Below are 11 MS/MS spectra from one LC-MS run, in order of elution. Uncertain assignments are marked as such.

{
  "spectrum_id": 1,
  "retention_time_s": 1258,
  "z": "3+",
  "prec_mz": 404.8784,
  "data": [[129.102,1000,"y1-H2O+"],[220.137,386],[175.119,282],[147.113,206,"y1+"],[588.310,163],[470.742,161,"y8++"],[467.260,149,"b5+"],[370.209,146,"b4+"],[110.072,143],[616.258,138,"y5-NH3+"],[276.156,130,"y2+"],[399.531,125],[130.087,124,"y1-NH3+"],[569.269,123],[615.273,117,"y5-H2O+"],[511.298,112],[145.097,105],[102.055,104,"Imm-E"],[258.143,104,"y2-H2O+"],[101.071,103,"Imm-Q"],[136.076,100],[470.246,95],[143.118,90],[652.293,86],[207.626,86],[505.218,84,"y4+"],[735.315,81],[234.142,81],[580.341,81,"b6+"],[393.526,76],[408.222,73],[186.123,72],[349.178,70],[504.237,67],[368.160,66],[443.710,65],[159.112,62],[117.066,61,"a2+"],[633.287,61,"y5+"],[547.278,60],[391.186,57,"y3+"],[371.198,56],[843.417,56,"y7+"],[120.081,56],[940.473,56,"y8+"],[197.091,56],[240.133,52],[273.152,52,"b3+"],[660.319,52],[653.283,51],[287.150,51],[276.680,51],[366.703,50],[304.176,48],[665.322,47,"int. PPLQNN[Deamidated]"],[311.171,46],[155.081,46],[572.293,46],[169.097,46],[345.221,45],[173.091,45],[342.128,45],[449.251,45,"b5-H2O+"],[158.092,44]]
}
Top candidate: SGKPPLQNN[Deamidated]EK
Estimated confidence: fairly high
Other possibilities: SGKPPLQN[Deamidated]NEK (very low)
Too few site-determining ions to place the modification firmly.
Theoretical neutral mass: 1211.6146 Da
Bond coverage: 8 of 10
Protein match: ATP-binding cassette sub-family D member 3 (Abcd3, P55096)

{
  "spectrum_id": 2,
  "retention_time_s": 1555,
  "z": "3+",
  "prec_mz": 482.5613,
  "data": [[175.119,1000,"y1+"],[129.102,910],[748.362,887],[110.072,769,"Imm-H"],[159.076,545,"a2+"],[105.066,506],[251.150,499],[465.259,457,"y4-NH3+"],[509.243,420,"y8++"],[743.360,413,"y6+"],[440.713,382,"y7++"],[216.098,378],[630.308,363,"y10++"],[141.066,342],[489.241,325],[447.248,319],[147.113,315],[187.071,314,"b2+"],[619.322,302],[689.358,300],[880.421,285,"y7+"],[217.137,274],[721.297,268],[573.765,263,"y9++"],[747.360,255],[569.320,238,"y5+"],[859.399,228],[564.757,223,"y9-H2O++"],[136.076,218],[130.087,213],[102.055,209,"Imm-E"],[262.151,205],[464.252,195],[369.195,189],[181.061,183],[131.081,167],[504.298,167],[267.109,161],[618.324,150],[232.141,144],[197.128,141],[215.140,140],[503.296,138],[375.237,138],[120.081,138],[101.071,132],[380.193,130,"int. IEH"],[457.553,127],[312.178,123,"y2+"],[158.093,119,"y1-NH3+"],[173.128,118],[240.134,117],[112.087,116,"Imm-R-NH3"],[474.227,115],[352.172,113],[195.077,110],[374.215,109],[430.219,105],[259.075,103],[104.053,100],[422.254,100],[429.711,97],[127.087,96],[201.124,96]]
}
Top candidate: GEIEHHC[Propionamide]SGLHR
Estimated confidence: fairly high
Other possibilities: none found
Theoretical neutral mass: 1444.6630 Da
Bond coverage: 8 of 11
Protein match: Golgi apparatus protein 1 (Glg1, Q61543)

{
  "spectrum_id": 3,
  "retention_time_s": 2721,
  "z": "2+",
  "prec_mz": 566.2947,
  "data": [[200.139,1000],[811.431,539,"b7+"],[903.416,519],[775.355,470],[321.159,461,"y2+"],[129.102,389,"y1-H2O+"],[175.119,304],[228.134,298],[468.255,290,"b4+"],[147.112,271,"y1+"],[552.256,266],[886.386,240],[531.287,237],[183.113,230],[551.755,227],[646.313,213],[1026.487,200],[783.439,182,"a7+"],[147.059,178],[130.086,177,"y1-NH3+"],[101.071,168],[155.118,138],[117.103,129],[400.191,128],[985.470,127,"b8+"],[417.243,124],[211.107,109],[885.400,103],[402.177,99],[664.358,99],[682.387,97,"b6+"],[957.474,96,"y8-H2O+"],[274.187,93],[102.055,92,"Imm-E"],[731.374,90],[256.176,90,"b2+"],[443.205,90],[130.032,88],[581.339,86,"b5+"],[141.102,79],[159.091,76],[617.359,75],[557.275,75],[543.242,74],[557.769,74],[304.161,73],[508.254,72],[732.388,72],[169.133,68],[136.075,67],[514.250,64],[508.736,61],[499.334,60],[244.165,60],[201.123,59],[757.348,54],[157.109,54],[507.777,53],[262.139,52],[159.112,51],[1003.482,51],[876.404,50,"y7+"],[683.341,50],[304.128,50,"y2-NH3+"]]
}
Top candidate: RVPDITEC[Propionamide]K
Estimated confidence: fairly high
Other possibilities: none found
Theoretical neutral mass: 1130.5754 Da
Bond coverage: 6 of 8
Protein match: NADH dehydrogenase [ubiquinone] 1 beta subcomplex subunit 10 (Ndufb10, Q9DCS9)

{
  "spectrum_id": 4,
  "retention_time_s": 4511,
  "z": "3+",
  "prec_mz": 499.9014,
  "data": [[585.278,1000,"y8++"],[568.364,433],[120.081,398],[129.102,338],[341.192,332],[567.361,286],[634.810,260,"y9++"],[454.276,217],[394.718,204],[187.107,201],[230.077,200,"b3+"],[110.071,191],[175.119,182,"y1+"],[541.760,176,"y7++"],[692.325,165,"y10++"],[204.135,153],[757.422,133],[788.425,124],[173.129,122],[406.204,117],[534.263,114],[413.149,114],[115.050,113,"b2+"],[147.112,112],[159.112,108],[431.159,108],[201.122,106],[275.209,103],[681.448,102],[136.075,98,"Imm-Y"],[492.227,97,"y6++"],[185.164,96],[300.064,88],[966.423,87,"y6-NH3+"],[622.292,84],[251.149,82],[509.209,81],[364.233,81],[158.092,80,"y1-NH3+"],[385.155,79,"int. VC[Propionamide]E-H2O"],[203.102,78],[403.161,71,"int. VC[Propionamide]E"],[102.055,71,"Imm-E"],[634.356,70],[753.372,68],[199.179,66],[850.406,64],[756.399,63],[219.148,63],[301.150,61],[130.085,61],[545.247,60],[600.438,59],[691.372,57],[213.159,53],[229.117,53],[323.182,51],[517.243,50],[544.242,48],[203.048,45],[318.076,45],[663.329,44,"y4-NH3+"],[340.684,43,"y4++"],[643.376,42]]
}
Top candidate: GGDVSVC[Propionamide]EWYRR
Estimated confidence: medium
Other possibilities: none found

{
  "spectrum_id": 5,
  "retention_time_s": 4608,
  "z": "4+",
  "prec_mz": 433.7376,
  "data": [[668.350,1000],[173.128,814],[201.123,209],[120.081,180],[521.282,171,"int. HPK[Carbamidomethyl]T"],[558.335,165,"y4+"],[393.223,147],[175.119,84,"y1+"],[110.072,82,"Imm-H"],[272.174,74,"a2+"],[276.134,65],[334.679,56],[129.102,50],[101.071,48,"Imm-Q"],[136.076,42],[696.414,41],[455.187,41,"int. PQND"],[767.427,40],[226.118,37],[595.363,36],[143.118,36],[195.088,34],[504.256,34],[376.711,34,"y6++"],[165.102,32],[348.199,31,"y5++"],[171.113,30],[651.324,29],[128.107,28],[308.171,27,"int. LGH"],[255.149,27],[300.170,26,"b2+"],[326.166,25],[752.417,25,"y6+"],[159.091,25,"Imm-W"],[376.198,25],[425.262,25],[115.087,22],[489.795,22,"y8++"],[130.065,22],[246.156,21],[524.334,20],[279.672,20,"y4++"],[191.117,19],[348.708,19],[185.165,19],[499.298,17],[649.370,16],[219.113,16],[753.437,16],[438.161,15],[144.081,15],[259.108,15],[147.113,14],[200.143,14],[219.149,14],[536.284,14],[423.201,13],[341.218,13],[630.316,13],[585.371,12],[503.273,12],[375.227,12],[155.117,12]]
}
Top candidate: WLPQNDLLGHPK[Carbamidomethyl]TR
Estimated confidence: low
Other possibilities: WIPQNDLLGHPK[Carbamidomethyl]TR (very low)
Mass alone cannot separate the I and L versions.

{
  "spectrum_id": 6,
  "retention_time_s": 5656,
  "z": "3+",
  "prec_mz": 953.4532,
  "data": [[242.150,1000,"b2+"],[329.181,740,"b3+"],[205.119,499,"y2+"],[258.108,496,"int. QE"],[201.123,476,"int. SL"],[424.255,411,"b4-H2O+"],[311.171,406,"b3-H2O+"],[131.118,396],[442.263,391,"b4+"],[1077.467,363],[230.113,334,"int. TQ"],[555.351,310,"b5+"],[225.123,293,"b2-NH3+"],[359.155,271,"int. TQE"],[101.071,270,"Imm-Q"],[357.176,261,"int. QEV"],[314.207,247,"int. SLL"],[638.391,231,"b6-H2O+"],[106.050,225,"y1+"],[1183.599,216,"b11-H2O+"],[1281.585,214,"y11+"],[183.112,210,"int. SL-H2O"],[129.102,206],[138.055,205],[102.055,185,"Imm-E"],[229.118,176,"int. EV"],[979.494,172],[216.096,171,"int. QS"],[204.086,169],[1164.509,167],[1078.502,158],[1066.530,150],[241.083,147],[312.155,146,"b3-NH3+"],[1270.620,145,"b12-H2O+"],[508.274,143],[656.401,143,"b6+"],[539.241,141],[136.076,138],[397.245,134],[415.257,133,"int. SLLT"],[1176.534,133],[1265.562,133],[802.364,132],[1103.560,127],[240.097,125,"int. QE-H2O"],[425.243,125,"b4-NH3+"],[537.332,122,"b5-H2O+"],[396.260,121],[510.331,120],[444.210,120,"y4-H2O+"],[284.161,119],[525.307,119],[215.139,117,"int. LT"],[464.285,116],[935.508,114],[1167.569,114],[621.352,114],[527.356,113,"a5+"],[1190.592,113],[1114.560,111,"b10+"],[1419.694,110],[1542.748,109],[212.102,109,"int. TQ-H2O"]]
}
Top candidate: LQSLLTSQENSSTTSPARNS[Phospho]LTQEVS
Estimated confidence: medium
Other possibilities: LQSLLTSQENSSTTSPARNSLT[Phospho]QEVS (very low); LQSLLTSQENSSTTS[Phospho]PARNSLTQEVS (very low)
Too few site-determining ions to place the modification firmly.

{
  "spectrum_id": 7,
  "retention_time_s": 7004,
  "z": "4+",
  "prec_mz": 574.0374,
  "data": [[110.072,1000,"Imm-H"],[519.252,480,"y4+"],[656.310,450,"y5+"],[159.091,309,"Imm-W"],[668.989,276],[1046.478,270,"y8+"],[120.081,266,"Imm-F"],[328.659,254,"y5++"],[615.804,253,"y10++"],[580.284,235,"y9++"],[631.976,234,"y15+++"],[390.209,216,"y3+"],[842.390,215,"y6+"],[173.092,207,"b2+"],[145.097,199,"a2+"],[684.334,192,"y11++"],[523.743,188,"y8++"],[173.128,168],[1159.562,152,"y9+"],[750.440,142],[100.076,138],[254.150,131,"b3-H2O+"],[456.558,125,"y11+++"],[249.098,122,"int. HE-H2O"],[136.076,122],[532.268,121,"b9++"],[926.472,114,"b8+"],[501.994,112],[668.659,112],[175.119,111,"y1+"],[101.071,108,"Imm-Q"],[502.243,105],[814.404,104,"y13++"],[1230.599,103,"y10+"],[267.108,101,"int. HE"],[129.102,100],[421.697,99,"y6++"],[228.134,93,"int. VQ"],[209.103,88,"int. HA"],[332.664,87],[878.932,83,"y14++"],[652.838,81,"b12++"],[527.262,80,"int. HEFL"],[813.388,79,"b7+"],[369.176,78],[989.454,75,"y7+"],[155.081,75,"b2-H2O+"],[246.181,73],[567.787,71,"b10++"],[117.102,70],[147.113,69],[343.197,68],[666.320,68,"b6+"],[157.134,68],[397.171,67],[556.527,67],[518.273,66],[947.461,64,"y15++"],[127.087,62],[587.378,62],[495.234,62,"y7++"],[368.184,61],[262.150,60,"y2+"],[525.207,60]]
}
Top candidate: ATVQHEFLHALGFWHEQSR
Estimated confidence: high
Other possibilities: none found
Theoretical neutral mass: 2292.1188 Da
Bond coverage: 16 of 18
Protein match: Meprin A subunit beta (Mep1b, Q61847)
Cleavage: one end was not made by the enzyme

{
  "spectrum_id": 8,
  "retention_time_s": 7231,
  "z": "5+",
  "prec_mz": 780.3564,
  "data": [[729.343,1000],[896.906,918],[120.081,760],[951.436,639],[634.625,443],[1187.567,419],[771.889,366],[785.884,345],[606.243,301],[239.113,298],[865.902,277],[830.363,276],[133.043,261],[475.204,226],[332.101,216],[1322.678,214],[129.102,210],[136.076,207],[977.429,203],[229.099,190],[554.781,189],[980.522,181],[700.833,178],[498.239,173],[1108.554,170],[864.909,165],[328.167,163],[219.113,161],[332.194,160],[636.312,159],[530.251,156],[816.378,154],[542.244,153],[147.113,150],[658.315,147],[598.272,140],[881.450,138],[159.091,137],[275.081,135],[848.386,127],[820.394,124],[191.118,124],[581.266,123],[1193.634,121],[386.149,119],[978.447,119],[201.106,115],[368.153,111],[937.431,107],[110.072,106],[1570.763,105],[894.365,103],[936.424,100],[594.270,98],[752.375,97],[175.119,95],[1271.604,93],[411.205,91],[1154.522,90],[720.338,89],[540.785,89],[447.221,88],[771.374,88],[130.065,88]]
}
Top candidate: not identified

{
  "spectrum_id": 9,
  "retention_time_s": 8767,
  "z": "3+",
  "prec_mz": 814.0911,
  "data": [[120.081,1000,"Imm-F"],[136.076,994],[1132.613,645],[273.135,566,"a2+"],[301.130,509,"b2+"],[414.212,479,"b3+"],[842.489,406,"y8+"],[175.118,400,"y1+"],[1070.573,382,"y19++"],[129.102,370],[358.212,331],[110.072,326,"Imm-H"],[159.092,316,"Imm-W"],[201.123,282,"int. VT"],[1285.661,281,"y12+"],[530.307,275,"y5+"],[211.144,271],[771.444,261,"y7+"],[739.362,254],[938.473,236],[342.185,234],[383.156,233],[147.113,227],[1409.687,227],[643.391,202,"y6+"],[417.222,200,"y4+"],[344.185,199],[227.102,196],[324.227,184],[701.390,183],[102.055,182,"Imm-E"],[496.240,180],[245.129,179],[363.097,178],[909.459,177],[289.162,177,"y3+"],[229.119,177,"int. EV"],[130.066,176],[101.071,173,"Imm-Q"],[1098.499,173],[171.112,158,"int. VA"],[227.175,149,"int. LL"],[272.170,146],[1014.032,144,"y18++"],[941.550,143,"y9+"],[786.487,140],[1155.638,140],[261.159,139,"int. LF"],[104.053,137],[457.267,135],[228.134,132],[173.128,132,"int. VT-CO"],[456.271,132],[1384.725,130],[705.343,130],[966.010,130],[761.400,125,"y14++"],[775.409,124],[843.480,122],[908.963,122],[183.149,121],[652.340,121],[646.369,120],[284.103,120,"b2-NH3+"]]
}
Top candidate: NWLLFAC[Propionamide]HVTNEVAQLIQGGR
Estimated confidence: medium
Other possibilities: none found

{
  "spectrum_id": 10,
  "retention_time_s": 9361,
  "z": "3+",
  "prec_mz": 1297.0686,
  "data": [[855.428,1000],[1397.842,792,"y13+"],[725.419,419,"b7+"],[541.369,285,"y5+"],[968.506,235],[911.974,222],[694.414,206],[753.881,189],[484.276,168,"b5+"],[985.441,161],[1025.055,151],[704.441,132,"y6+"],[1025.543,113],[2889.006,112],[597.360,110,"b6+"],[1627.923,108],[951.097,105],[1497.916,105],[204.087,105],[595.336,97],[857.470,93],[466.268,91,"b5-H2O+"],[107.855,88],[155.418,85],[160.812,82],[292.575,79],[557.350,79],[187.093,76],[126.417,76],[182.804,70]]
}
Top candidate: IGAIEIQPDQMQTVNAILIVIMVPIVDAVVYPLIAK at M+1
Estimated confidence: low
Other possibilities: none found

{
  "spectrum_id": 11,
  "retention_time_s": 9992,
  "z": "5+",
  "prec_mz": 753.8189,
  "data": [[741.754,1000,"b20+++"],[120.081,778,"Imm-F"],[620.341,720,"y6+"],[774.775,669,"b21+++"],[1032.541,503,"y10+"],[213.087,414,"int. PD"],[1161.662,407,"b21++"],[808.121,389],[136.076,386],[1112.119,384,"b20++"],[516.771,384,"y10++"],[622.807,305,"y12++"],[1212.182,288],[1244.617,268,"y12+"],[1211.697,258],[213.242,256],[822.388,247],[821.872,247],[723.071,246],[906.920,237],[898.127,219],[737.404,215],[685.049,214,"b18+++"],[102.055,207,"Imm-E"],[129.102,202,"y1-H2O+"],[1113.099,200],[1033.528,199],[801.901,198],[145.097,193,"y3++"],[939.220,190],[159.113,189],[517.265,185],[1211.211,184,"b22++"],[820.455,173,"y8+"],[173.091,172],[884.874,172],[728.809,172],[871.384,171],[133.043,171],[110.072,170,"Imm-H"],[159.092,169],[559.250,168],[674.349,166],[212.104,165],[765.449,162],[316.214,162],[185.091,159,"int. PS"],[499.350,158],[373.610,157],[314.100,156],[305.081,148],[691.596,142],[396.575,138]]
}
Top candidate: SRPVLQVFVHGESLRSFLIGVVVPDPDSLPSFAAK at M+1
Estimated confidence: fairly high
Other possibilities: none found
Theoretical neutral mass: 3763.0461 Da
Bond coverage: 9 of 34
Protein match: Long-chain-fatty-acid--CoA ligase 5 (Acsl5, Q8JZR0)

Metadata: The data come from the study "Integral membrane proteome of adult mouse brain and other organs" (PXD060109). This one is from Mus musculus. Protease for the digest: trypsin.